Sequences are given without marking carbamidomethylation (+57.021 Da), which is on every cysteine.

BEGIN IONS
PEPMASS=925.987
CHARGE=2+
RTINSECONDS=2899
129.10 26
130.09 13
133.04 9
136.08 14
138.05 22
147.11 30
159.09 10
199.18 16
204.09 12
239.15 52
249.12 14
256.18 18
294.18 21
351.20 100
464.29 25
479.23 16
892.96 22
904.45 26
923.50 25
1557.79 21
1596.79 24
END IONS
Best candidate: VRPAELEQFESTIGFK
Confidence: high
Molecular formula: C84H131N21O26
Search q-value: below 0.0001
Organism: Mus musculus
Precursor neutral mass: 1849.959 Da
Residues whose order the peaks leave open: V1-R2, P3-Q8, F9-T12
Labelled peaks: 129.10 y1-H2O, 130.09 y1-NH3, 147.11 y1, 239.15 b2-NH3, 256.18 b2, 294.18 y2, 351.20 y3, 464.29 y4, 923.50 b8, 1557.79 b14

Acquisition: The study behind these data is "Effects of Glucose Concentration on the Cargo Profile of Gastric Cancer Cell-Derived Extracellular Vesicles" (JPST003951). In terms of species, the sample is from Mus musculus. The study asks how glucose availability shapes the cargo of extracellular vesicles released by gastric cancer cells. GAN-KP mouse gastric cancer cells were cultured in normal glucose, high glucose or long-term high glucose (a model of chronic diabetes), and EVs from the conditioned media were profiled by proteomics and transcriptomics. Sample conditions: strain: GAN-KP gastric cancer cells; material: extracellular vesicles from conditioned medium. The enzyme used for digestion was trypsin. Source instrument: Q Exactive.